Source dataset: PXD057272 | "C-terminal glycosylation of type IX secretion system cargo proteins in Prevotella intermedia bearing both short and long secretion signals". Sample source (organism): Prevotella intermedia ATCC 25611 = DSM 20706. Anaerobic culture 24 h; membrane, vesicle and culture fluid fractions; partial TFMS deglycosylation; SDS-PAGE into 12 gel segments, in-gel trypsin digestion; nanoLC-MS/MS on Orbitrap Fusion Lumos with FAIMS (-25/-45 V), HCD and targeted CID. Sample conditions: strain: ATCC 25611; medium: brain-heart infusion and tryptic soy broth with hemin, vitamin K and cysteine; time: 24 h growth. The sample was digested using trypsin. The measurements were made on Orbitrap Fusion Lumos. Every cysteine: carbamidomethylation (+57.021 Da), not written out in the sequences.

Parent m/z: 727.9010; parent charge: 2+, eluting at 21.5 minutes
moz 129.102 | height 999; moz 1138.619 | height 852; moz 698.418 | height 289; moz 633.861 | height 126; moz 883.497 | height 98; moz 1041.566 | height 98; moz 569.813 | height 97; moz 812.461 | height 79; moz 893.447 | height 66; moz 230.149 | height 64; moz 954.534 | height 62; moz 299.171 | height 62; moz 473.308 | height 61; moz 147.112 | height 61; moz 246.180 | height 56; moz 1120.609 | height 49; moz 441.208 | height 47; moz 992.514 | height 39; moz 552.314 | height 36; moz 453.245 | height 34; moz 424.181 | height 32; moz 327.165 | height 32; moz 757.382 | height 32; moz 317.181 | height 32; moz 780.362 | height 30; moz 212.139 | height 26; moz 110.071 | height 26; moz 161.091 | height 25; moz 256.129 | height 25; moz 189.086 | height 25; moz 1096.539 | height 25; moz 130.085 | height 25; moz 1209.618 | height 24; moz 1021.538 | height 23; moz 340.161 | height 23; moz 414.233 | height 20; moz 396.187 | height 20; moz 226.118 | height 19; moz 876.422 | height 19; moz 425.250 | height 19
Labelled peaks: y1-H2O (129.102), y1-NH3 (130.085), y1 (147.112), a2 (161.091), b2 (189.086), int(TK-H2O) (212.139), int(PQ) (226.118), int(TK) (230.149), y2 (246.180), int(PSA) (256.129), b3-H2O (299.171), b3 (317.181), int(PSAA) (327.165), int(NPQ) (340.161), b4 (414.233), int(PSAAN) (441.208), int(PQGGI) (453.245), y5 (473.308), int(PQGGIV) (552.314), y12++ (569.813), y13++ (633.861), y7 (698.418), b8 (757.382), y8 (812.461), y9 (883.497), y10 (954.534), y11 (1041.566), b12 (1096.539), y12-H2O (1120.609), y12 (1138.619), b13 (1209.618)
Top candidate: STKPSAANPQGGIVK (firm)
Formula: C62H107N19O21; Precursor error: -1.0 ppm; Measured neutral mass: 1453.787 Da